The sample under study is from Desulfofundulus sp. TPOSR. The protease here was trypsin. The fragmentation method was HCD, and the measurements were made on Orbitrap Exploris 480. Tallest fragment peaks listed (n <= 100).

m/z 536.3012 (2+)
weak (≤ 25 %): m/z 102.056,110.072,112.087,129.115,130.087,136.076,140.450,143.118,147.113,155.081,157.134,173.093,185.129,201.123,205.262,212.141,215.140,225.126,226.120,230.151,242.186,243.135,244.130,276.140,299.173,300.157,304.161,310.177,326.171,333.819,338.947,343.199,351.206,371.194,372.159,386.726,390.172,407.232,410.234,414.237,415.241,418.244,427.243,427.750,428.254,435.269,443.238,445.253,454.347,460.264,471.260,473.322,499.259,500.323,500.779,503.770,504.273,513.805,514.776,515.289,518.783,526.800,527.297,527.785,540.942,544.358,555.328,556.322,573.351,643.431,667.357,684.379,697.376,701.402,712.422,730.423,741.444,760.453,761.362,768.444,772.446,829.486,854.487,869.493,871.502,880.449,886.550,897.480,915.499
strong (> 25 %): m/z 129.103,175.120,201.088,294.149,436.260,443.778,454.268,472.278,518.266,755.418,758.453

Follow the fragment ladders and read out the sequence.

The precursor is at m/z 536.3012, its charge is 2+, and its neutral mass is 1070.588 Da.

y series, C-terminal residue first, counted from water plus a proton (19.018):
y1 175.120: +156.102 = R
y2 304.161: +129.041 = E
y3 460.264: +156.103 = R
y4 573.351: +113.087 = L/I
y5 701.402: +128.051 = Q
y6 772.446: +71.044 = A
Mass difference, last y ion to MH+: 299.15 = a gap that may be L/I + W (this step gives no order)

b ladder, starting at 1.007 for a proton, read from the N-terminus:
b2 201.088: +200.081 = a gap that may be A + E, or C + P (this step gives no order)
b3 300.157: +99.069 = V
b4 371.194: +71.037 = A
b5 499.259: +128.065 = Q
b7 768.444: +269.185 = a gap that may be L/I + R (this step gives no order)
b8 897.480: +129.036 = E
Remaining mass between the last b ion and MH+ - H2O: 156.10 = R

Result: {200.081}VAQLRER, incomplete where a mass is shown. L is written for L/I.

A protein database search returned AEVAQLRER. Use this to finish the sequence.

- AE: calculated 200.080, observed 200.081
Whole peptide: calculated 1070.583 Da, measured 1070.588.

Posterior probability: 99%
Fragment assignments: 436.260 -> y7^2, 201.088 -> b2, 755.418 -> y6-17, 175.120 -> y1, 897.480 -> b8, 173.093 -> a2, 684.379 -> y5-17, 854.487 -> y7-17, 300.157 -> b3, 527.785 -> prec-17^2, 556.322 -> y4-17, 527.297 -> prec-18^2, 869.493 -> a8, 772.446 -> y6, 443.238 -> y3-17, 386.726 -> y6^2, 304.161 -> y2, 768.444 -> b7, 701.402 -> y5, 112.087 -> Imm-R-17, 343.199 -> a4, 371.194 -> b4, 102.056 -> Imm-E, 427.750 -> y7-17^2, 500.779 -> y8^2, 299.173 -> int(VAQ), 351.206 -> y5^2, 573.351 -> y4, 129.115 -> Imm-R, 460.264 -> y3, 880.449 -> b8-17, 499.259 -> b5, 471.260 -> a5
Likely interfering peptide: AIKDVAGIKR (2+, m/z 535.84): 185.129 -> b2, 428.254 -> b4, 473.322 -> y4, 544.358 -> y5, 643.431 -> y6, 758.453 -> y7, 886.550 -> y8